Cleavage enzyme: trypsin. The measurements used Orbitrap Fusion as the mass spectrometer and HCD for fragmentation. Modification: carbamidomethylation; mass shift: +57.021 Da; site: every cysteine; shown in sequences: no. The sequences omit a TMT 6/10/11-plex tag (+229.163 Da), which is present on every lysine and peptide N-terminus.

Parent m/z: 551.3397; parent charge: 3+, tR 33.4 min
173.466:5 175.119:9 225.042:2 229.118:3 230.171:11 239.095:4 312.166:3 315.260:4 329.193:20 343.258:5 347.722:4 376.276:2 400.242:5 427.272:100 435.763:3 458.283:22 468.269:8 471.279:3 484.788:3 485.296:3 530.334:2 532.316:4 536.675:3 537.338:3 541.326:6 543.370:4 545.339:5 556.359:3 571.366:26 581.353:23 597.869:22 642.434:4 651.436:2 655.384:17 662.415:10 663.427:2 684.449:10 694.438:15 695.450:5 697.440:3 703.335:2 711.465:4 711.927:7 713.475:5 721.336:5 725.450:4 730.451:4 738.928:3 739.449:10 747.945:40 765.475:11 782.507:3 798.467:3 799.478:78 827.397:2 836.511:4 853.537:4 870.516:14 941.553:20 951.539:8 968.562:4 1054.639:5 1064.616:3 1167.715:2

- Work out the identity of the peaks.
  y1+ 175.12, y3+ 329.19, y4+ 485.30, y6+ 711.47, y7+ 782.51, y8+ 853.54, y8++ 427.27, y9+ 968.56, y9++ 484.79, y10++ 541.33, y11++ 597.87, y12++ 655.38, b1+ 343.26, b2+ 458.28, b3+ 571.37, b4+ 684.45, b5+ 799.48, b6+ 870.52, b7+ 941.55, b8+ 1054.64, b9+ 1167.72, b10++ 662.42, b12++ 739.45, y3-NH3+ 312.17, y4-NH3+ 468.27, y5-NH3+ 581.35, y6-NH3+ 694.44, y6-NH3++ 347.72, y7-NH3+ 765.48, y8-NH3+ 836.51, y9-NH3+ 951.54, y10-NH3+ 1064.62, b12-H2O++ 730.45, a1+ 315.26, a3+ 543.37, prec-H2O+++ 545.34, int(DI) 229.12, cleaved tag 230.17

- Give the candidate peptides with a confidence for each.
  1. IDILDAALLRPGR	99%